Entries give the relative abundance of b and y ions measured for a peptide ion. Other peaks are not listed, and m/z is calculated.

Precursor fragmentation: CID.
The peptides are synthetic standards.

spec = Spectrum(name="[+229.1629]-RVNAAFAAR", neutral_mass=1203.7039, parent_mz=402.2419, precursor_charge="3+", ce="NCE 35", peakList={159.10: (40, "y3^2"), 175.12: (260, "y1"), 193.64: (40, "b1^2"), 232.63: (40, "y4^2"), 246.16: (50, "y2"), 300.19: (120, "b3^2"), 317.19: (190, "y3"), 335.71: (60, "b4^2"), 360.69: (20, "y7^2"), 371.23: (90, "b5^2"), 386.27: (80, "b1"), 444.77: (440, "b6^2"), 464.26: (440, "y4"), 480.28: (999, "b7^2"), 485.34: (20, "b2"), 515.80: (450, "b8^2"), 535.30: (190, "y5"), 606.34: (50, "y6"), 720.38: (10, "y7"), 741.46: (20, "b5"), 819.45: (10, "y8"), 888.53: (20, "b6"), 959.56: (20, "b7")})

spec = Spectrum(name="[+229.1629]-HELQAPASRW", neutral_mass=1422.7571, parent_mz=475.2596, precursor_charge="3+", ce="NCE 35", peakList={248.64: (20, "b2^2"), 305.18: (100, "b3^2"), 308.66: (480, "y5^2"), 344.18: (90, "y6^2"), 361.20: (10, "y2"), 367.23: (40, "b1"), 369.21: (999, "b4^2"), 404.73: (909, "b5^2"), 408.21: (60, "y7^2"), 448.23: (40, "y3"), 453.26: (30, "b6^2"), 488.77: (10, "b7^2"), 496.27: (60, "b2"), 519.27: (70, "y4"), 609.36: (160, "b3"), 610.34: (70, "b9^2"), 616.32: (669, "y5"), 687.36: (170, "y6"), 737.41: (50, "b4"), 808.45: (140, "b5"), 815.42: (30, "y7")})

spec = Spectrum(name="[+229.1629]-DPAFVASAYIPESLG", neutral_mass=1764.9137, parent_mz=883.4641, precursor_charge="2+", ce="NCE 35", peakList={345.20: (10, "b1"), 502.25: (539, "y5"), 615.33: (410, "y6"), 660.36: (30, "b4"), 759.42: (50, "b5"), 778.40: (170, "y7"), 830.46: (70, "b6"), 849.44: (40, "y8"), 917.49: (40, "b7"), 936.47: (40, "y9"), 988.53: (240, "b8"), 1007.50: (30, "y10"), 1106.57: (20, "y11"), 1151.59: (500, "b9"), 1264.68: (999, "b10"), 1421.73: (10, "y14")})

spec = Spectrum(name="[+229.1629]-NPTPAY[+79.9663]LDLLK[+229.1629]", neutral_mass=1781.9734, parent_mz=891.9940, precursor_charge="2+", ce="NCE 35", peakList={344.21: (480, "b1"), 376.28: (639, "y1"), 415.78: (10, "y5^2"), 441.27: (40, "b2"), 489.36: (200, "y2"), 537.30: (10, "y6^2"), 542.31: (300, "b3"), 602.44: (759, "y3"), 621.34: (80, "y8^2"), 671.86: (50, "y9^2"), 710.40: (999, "b5"), 717.47: (140, "y4"), 720.39: (110, "y10^2"), 830.55: (300, "y5"), 953.43: (70, "b6"), 1066.52: (90, "b7"), 1073.58: (80, "y6"), 1144.62: (80, "y7"), 1181.54: (519, "b8"), 1241.67: (370, "y8"), 1294.63: (90, "b9"), 1342.72: (100, "y9"), 1407.71: (330, "b10"), 1439.77: (460, "y10")})

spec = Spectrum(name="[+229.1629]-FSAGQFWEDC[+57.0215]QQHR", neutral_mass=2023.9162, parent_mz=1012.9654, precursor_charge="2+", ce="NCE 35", peakList={377.24: (10, "b1"), 464.27: (20, "b2"), 535.31: (20, "b3"), 592.33: (20, "b4"), 720.39: (30, "b5"), 728.33: (150, "y5"), 824.85: (10, "y13^2"), 843.35: (40, "y6"), 867.46: (40, "b6"), 925.91: (10, "b13^2"), 972.40: (999, "y7"), 1053.54: (20, "b7"), 1158.47: (30, "y8"), 1182.58: (40, "b8"), 1297.61: (130, "b9"), 1305.54: (30, "y9"), 1490.62: (30, "y11"), 1561.66: (10, "y12"), 1585.69: (10, "b11"), 1648.69: (20, "y13"), 1713.75: (10, "b12"), 1850.81: (20, "b13")})

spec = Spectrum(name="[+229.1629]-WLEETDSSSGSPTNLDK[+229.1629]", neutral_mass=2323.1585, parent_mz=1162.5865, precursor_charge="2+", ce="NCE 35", peakList={376.28: (310, "y1"), 416.25: (170, "b1"), 491.30: (80, "y2"), 529.33: (120, "b2"), 604.39: (50, "y3"), 658.38: (240, "b3"), 718.43: (90, "y4"), 787.42: (220, "b4"), 819.48: (20, "y5"), 888.47: (90, "b5"), 898.42: (50, "y15^2"), 916.53: (480, "y6"), 1003.56: (999, "y7"), 1060.58: (190, "y8"), 1090.53: (140, "b7"), 1147.62: (150, "y9"), 1177.56: (50, "b8"), 1234.65: (90, "y10"), 1264.59: (80, "b9"), 1321.61: (659, "b10"), 1408.64: (280, "b11"), 1436.71: (90, "y12"), 1537.75: (150, "y13"), 1606.74: (30, "b13"), 1666.80: (120, "y14"), 1720.79: (40, "b14"), 1795.84: (60, "y15"), 1833.87: (70, "b15"), 1908.92: (70, "y16"), 1948.90: (290, "b16")})

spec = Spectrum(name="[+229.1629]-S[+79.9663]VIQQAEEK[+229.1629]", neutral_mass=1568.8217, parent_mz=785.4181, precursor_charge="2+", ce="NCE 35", peakList={376.28: (80, "y1"), 397.17: (40, "b1"), 505.32: (80, "y2"), 609.32: (70, "b3"), 634.36: (60, "y3"), 705.40: (100, "y4"), 737.38: (999, "b4"), 833.46: (80, "y5"), 865.44: (40, "b5"), 936.48: (20, "b6"), 961.52: (110, "y6"), 1065.52: (30, "b7"), 1074.60: (110, "y7"), 1173.67: (90, "y8"), 1194.56: (40, "b8")})

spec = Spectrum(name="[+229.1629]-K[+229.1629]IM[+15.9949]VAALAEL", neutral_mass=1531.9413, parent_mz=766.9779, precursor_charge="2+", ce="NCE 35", peakList={509.33: (70, "b5^2"), 544.85: (230, "b6^2"), 587.34: (60, "y6"), 601.39: (360, "b7^2"), 636.91: (539, "b8^2"), 686.41: (30, "y7"), 700.51: (280, "b2"), 701.43: (999, "b9^2"), 847.55: (10, "b3"), 946.62: (20, "b4"), 1017.65: (30, "b5"), 1088.69: (30, "b6"), 1201.77: (10, "b7"), 1272.81: (10, "b8")})

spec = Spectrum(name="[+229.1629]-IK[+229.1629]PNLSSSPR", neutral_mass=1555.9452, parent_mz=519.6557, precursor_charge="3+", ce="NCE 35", peakList={175.12: (49, "y1"), 272.17: (37, "y2"), 343.25: (122, "b1"), 350.76: (451, "b2^2"), 359.20: (24, "y3"), 429.23: (24, "y8^2"), 446.24: (49, "y4"), 512.85: (85, "b5^2"), 533.27: (110, "y5"), 556.37: (122, "b6^2"), 599.88: (134, "b7^2"), 607.86: (280, "y9^2"), 643.40: (244, "b8^2"), 646.35: (61, "y6"), 691.92: (158, "b9^2"), 700.51: (999, "b2"), 760.39: (12, "y7"), 857.45: (231, "y8")})

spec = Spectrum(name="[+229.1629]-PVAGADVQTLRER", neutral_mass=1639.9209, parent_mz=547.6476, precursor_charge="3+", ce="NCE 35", peakList={175.12: (30, "y1"), 230.63: (40, "y3^2"), 304.16: (10, "y2"), 401.73: (10, "y6^2"), 426.29: (40, "b2"), 451.26: (999, "y7^2"), 497.33: (40, "b3"), 554.35: (20, "b4"), 573.35: (30, "y4"), 608.33: (30, "y11^2"), 625.39: (30, "b5"), 657.86: (100, "y12^2"), 669.39: (50, "b11^2"), 674.39: (20, "y5"), 733.91: (200, "b12^2"), 740.41: (509, "b6"), 839.48: (30, "b7"), 901.52: (20, "y7")})

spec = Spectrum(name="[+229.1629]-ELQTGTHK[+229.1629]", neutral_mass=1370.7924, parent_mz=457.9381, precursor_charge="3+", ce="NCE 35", peakList={188.64: (40, "y1^2"), 257.17: (939, "y2^2"), 307.69: (240, "y3^2"), 336.21: (150, "y4^2"), 359.21: (130, "b1"), 376.28: (999, "y1"), 386.73: (170, "y5^2"), 450.76: (60, "y6^2"), 472.30: (190, "b2"), 498.77: (210, "b7^2"), 507.30: (280, "y7^2"), 513.33: (659, "y2"), 600.36: (679, "b3"), 614.38: (130, "y3"), 671.40: (140, "y4"), 701.40: (150, "b4"), 758.42: (250, "b5"), 772.45: (50, "y5"), 859.47: (330, "b6")})

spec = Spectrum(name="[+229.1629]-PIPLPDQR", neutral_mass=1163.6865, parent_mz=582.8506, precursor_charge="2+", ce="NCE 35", peakList={175.12: (10, "y1"), 303.18: (719, "y2"), 440.31: (210, "b2"), 515.26: (10, "y4"), 650.44: (90, "b4"), 725.39: (140, "y6"), 862.52: (999, "b6"), 990.58: (20, "b7")})

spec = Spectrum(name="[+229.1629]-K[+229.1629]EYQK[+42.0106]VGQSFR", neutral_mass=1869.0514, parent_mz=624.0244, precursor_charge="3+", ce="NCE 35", peakList={175.12: (10, "y1"), 294.22: (60, "b1^2"), 322.19: (30, "y2"), 358.74: (330, "b2^2"), 409.22: (40, "y3"), 432.24: (20, "y7^2"), 440.27: (150, "b3^2"), 496.27: (30, "y8^2"), 504.30: (310, "b4^2"), 537.28: (50, "y4"), 577.80: (40, "y9^2"), 587.43: (60, "b1"), 589.35: (999, "b5^2"), 594.30: (529, "y5"), 638.89: (480, "b6^2"), 667.40: (220, "b7^2"), 693.37: (330, "y6"), 716.47: (50, "b2"), 731.43: (430, "b8^2"), 774.94: (170, "b9^2"), 848.48: (320, "b10^2"), 863.47: (220, "y7"), 879.53: (40, "b3"), 991.53: (90, "y8"), 1007.59: (50, "b4"), 1154.60: (100, "y9"), 1177.70: (20, "b5"), 1283.64: (40, "y10")})